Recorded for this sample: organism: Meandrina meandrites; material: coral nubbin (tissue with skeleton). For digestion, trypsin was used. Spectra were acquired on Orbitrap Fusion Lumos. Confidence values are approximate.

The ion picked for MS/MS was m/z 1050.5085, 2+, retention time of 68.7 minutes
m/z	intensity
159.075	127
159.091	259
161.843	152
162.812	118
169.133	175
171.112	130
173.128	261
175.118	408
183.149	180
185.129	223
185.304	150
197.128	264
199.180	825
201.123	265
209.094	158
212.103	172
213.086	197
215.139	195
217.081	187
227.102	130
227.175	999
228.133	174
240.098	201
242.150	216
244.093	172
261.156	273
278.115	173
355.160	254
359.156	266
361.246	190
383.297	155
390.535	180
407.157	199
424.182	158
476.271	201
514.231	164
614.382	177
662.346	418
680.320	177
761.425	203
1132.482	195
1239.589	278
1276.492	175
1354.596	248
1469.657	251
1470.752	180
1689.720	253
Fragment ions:
imm W: 159.091
a2: 199.180
b2: 227.175
internal-LAG: 242.150
y3: 361.246
internal-AGYD: 407.157
y4: 476.271
y5: 662.346
y6: 761.425
y10: 1239.589
y11: 1354.596
y12: 1469.657
y14: 1689.720
Peptide: LLLAGYDDFNCNVWDTLK, probability 99%
PTMs: none
Chemical formula: C96H142N22O29S
Monoisotopic mass: 2099.0034 Da
Bond coverage: 9 of 17
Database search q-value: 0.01
Measured neutral mass: 2099.002 Da
Residues whose order the peaks leave open: L3-A4, G5-Y6, F9-N12, T16-K18